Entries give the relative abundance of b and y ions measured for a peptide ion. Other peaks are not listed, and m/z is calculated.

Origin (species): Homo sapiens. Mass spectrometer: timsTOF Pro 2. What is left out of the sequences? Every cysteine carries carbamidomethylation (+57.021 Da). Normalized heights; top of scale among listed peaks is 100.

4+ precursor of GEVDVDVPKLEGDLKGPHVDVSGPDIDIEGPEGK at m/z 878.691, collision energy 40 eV
#1 500.235 [41%] "b5"
#2 615.262 [37%] "b6"
#3 616.294 [41%] "y6"
#4 729.378 [35%] "y7"
#5 844.405 [51%] "y8"
#6 882.426 [100%] "y17²⁺"
#7 957.489 [40%] "y9"
#8 1052.562 [46%] "b10"
#9 1169.568 [47%] "y11"
#10 1226.590 [17%] "y12"

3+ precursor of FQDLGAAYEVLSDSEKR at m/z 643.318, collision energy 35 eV
#1 260.148 [19%] "y4²⁺"
#2 276.134 [30%] "b2"
#3 303.214 [12%] "y2"
#4 391.161 [44%] "b3"
#5 417.719 [25%] "y7²⁺"
#6 432.257 [22%] "y3"
#7 467.254 [19%] "y8²⁺"
#8 504.245 [13%] "b4"
#9 519.289 [26%] "y4"
#10 531.775 [19%] "y9²⁺"
#11 561.267 [14%] "b5"
#12 613.307 [22%] "y10²⁺"
#13 632.304 [16%] "b6"
#14 634.315 [19%] "y5"
#15 648.825 [30%] "y11²⁺"
#16 684.344 [19%] "y12²⁺"
#17 703.341 [25%] "b7"
#18 712.854 [49%] "y13²⁺"
#19 721.348 [57%] "y6"
#20 769.396 [54%] "y14²⁺"
#21 826.910 [21%] "y15²⁺"
#22 834.432 [49%] "y7"
#23 866.404 [13%] "b8"
#24 890.939 [2%] "y16²⁺"
#25 933.500 [100%] "y8"
#26 995.447 [15%] "b9"
#27 1062.543 [20%] "y9"
#28 1225.606 [31%] "y10"
#29 1296.643 [14%] "y11"
#30 1367.680 [4%] "y12"
#31 1424.702 [11%] "y13"

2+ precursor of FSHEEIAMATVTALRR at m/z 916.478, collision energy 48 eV
#1 372.167 [36%] "b3"
#2 501.209 [42%] "b4"
#3 630.252 [100%] "b5"
#4 743.336 [30%] "b6"
#5 814.373 [47%] "b7"
#6 887.542 [38%] "y8"
#7 945.413 [25%] "b8"
#8 1016.451 [19%] "b9"
#9 1089.620 [7%] "y10"
#10 1202.704 [25%] "y11"
#11 1460.789 [33%] "y13"

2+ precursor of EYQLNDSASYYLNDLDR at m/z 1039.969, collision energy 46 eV
#1 293.113 [53%] "b2"
#2 403.230 [27%] "y3"
#3 421.172 [100%] "b3"
#4 518.257 [44%] "y4"
#5 534.256 [62%] "b4"
#6 632.300 [62%] "y5"
#7 648.299 [34%] "b5"
#8 745.384 [41%] "y6"
#9 763.326 [44%] "b6"
#10 850.358 [39%] "b7"
#11 908.447 [33%] "y7"
#12 921.395 [50%] "b8"
#13 1071.510 [6%] "y8"
#14 1158.543 [69%] "y9"
#15 1229.580 [7%] "y10"
#16 1316.612 [23%] "y11"
#17 1545.682 [18%] "y13"
#18 1561.681 [6%] "b13"
#19 1658.766 [38%] "y14"

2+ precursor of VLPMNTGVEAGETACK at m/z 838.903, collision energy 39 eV
#1 213.160 [100%] "b2"
#2 479.228 [22%] "y4"
#3 608.271 [66%] "y5"
#4 665.292 [92%] "y6"
#5 713.365 [66%] "b7"
#6 736.329 [64%] "y7"
#7 865.372 [34%] "y8"
#8 1021.462 [66%] "y10"
#9 1236.552 [93%] "y12"
#10 1577.730 [10%] "y15"

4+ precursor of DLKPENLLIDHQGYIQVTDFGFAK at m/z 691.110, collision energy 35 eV
#1 357.213 [50%] "b3"
#2 422.240 [69%] "y4"
#3 569.308 [70%] "y5"
#4 644.848 [58%] "b11²⁺"
#5 684.335 [44%] "y6"
#6 697.352 [38%] "b6"
#7 737.372 [65%] "y13²⁺"
#8 737.388 [53%] "b13²⁺"
#9 785.383 [89%] "y7"
#10 810.436 [14%] "b7"
#11 818.920 [99%] "b14²⁺"
#12 875.462 [49%] "b15²⁺"
#13 884.451 [66%] "y8"
#14 923.520 [37%] "b8"
#15 939.491 [100%] "b16²⁺"
#16 989.026 [44%] "b17²⁺"
#17 1012.510 [43%] "y9"
#18 1097.063 [7%] "b19²⁺"
#19 1125.594 [23%] "y10"

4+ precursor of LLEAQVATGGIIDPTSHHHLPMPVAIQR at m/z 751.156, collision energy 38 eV
#1 356.218 [34%] "b3"
#2 427.255 [37%] "b4"
#3 456.260 [37%] "y8²⁺"
#4 487.299 [23%] "y4"
#5 555.314 [25%] "b5"
#6 586.367 [36%] "y5"
#7 649.861 [45%] "y11²⁺"
#8 654.382 [29%] "b6"
#9 683.420 [49%] "y6"
#10 725.419 [14%] "b7"
#11 761.907 [47%] "y13²⁺"
#12 812.430 [61%] "y14²⁺"
#13 814.460 [38%] "y7"
#14 826.467 [60%] "b8"
#15 852.452 [36%] "b17²⁺"
#16 860.957 [100%] "y15²⁺"
#17 883.488 [5%] "b9"
#18 911.513 [61%] "y8"
#19 918.470 [76%] "y16²⁺"
#20 940.510 [62%] "b10"
#21 975.012 [41%] "y17²⁺"
#22 1024.597 [28%] "y9"
#23 1031.554 [54%] "y18²⁺"
#24 1046.053 [36%] "b20²⁺"
#25 1053.594 [32%] "b11"
#26 1060.065 [16%] "y19²⁺"
#27 1088.576 [42%] "y20²⁺"
#28 1139.100 [16%] "y21²⁺"
#29 1161.656 [38%] "y10"
#30 1174.618 [19%] "y22²⁺"
#31 1208.626 [26%] "b23²⁺"
#32 1298.715 [15%] "y11"

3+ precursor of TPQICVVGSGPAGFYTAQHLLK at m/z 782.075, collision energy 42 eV
#1 260.197 [38%] "y2"
#2 327.166 [58%] "b3"
#3 373.281 [17%] "y3"
#4 405.745 [50%] "y7²⁺"
#5 440.250 [30%] "b4"
#6 487.277 [52%] "y8²⁺"
#7 510.340 [30%] "y4"
#8 560.811 [28%] "y9²⁺"
#9 589.322 [30%] "y10²⁺"
#10 600.281 [47%] "b5"
#11 624.840 [43%] "y11²⁺"
#12 638.398 [40%] "y5"
#13 673.367 [36%] "y12²⁺"
#14 699.349 [87%] "b6"
#15 701.878 [80%] "y13²⁺"
#16 709.436 [69%] "y6"
#17 773.904 [4%] "y15²⁺"
#18 798.418 [66%] "b7"
#19 810.483 [54%] "y7"
#20 823.438 [35%] "y16²⁺"
#21 855.439 [39%] "b8"
#22 872.973 [33%] "y17²⁺"
#23 942.471 [17%] "b9"
#24 952.988 [29%] "y18²⁺"
#25 973.547 [100%] "y8"
#26 986.473 [37%] "b19²⁺"
#27 999.493 [28%] "b10"
#28 1073.559 [15%] "y20²⁺"
#29 1120.615 [19%] "y9"
#30 1122.086 [55%] "y21²⁺"
#31 1167.583 [12%] "b12"
#32 1177.636 [26%] "y10"
#33 1224.604 [13%] "b13"
#34 1248.674 [24%] "y11"
#35 1345.726 [18%] "y12"
#36 1371.673 [9%] "b14"
#37 1402.748 [31%] "y13"

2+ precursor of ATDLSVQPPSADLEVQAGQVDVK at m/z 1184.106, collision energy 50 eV
#1 401.203 [83%] "b4"
#2 460.277 [68%] "y4"
#3 488.235 [66%] "b5"
#4 587.304 [70%] "b6"
#5 715.362 [100%] "b7"
#6 716.394 [64%] "y7"
#7 812.415 [27%] "b8"
#8 844.452 [33%] "y8"
#9 943.521 [56%] "y9"
#10 996.500 [39%] "b10"
#11 1067.537 [22%] "b11"
#12 1185.647 [46%] "y11"
#13 1300.674 [14%] "y12"
#14 1523.759 [36%] "b15"
#15 1652.849 [43%] "y16"

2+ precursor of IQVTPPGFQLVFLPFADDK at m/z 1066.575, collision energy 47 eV
#1 242.150 [20%] "b2"
#2 341.218 [35%] "b3"
#3 377.167 [12%] "y3"
#4 442.266 [28%] "b4"
#5 448.204 [19%] "y4"
#6 539.319 [34%] "b5"
#7 595.272 [8%] "y5"
#8 692.325 [100%] "y6"
#9 693.393 [8%] "b7"
#10 805.409 [33%] "y7"
#11 840.461 [17%] "b8"
#12 952.477 [30%] "y8"
#13 968.520 [8%] "b9"
#14 1051.546 [22%] "y9"
#15 1081.604 [9%] "b10"
#16 1164.630 [19%] "y10"
#17 1180.672 [26%] "b11"
#18 1292.688 [19%] "y11"
#19 1327.741 [22%] "b12"
#20 1440.825 [10%] "b13"
#21 1496.778 [6%] "y13"
#22 1690.884 [23%] "y15"

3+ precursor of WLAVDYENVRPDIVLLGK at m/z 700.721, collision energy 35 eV
#1 300.171 [25%] "b2"
#2 317.218 [60%] "y3"
#3 371.208 [25%] "b3"
#4 430.302 [44%] "y4"
#5 470.276 [25%] "b4"
#6 529.371 [8%] "y5"
#7 585.303 [16%] "b5"
#8 612.377 [29%] "y11²⁺"
#9 642.455 [31%] "y6"
#10 676.898 [44%] "y12²⁺"
#11 758.430 [70%] "y13²⁺"
#12 786.396 [24%] "b13²⁺"
#13 815.944 [32%] "y14²⁺"
#14 835.930 [32%] "b14²⁺"
#15 854.535 [19%] "y8"
#16 865.478 [44%] "y15²⁺"
#17 877.409 [25%] "b7"
#18 892.473 [23%] "b15²⁺"
#19 900.996 [100%] "y16²⁺"
#20 957.538 [35%] "y17²⁺"
#21 1109.704 [19%] "y10"
#22 1343.674 [17%] "b11"
#23 1352.790 [17%] "y12"

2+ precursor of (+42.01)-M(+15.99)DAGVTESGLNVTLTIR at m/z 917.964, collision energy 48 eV
#1 288.203 [43%] "y2"
#2 305.080 [63%] "b2"
#3 376.117 [30%] "b3"
#4 389.251 [45%] "y3"
#5 433.139 [100%] "b4"
#6 502.335 [38%] "y4"
#7 532.207 [29%] "b5"
#8 603.382 [74%] "y5"
#9 633.255 [23%] "b6"
#10 702.451 [40%] "y6"
#11 762.297 [42%] "b7"
#12 816.494 [28%] "y7"
#13 849.329 [48%] "b8"
#14 906.351 [17%] "b9"
#15 929.578 [34%] "y8"
#16 986.599 [31%] "y9"
#17 1019.435 [26%] "b10"
#18 1073.631 [63%] "y10"
#19 1133.478 [4%] "b11"
#20 1202.674 [12%] "y11"
#21 1232.546 [35%] "b12"
#22 1303.722 [27%] "y12"
#23 1402.790 [12%] "y13"
#24 1459.812 [19%] "y14"

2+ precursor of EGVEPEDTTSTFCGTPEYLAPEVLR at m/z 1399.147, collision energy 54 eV
#1 613.367 [90%] "y5"
#2 684.404 [53%] "y6"
#3 756.305 [59%] "b7"
#4 1045.432 [100%] "b10"
#5 1344.716 [46%] "y12"
#6 1504.746 [10%] "y13"